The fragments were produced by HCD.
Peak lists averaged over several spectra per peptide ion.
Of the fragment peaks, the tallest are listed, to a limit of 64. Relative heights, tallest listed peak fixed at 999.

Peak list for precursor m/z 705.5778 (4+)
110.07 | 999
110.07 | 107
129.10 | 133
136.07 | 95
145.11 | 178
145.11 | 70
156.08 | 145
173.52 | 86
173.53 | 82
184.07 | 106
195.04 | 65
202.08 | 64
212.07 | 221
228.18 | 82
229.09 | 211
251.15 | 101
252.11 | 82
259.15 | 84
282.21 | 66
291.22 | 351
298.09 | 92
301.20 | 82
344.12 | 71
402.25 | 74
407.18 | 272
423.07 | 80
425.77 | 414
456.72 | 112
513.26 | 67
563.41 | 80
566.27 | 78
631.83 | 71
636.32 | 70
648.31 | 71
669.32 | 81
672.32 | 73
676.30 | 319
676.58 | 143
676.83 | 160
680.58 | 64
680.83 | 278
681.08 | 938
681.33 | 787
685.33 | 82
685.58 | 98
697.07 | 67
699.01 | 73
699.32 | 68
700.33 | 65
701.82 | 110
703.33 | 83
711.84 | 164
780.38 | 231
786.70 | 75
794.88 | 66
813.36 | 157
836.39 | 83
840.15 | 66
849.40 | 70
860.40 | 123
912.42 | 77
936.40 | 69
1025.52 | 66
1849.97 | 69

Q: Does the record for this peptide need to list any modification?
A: Yes. Mods: an iTRAQ 4-plex tag on the N-terminus, carbamidomethylation on C11, phosphorylation on S13, an iTRAQ 4-plex tag on K19 and an iTRAQ 4-plex tag on K20.

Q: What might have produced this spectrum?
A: {"[+144.1021]-NSSNEHVLHHC[+57.0215]NS[+79.9663]NDASEK[+144.1021]K[+144.1021]": "probable"}

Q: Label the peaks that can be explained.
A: 110.07 = immonium H | 145.11 = intact tag | 184.07 = SN-18 internal | 202.08 = SN internal | 251.15 = LH internal | 259.15 = b1 | 282.21 = y2^2 | 291.22 = y1 | 298.09 = HC[+57.0215] internal | 402.25 = EK[+144.1021] internal | 407.18 = b6^2 | 425.77 = y5^2 | 456.72 = b7^2 | 513.26 = b8^2 | 563.41 = y2 | 631.83 = y9-98^2 | 648.31 = a5 | 676.30 = b5 | 681.08 = precursor-98^4 | 681.33 = precursor-98^4 13C | 711.84 = y10-98^2 | 780.38 = y11-98^2 | 813.36 = b6 | 912.42 = b7 | 936.40 = b15-98^2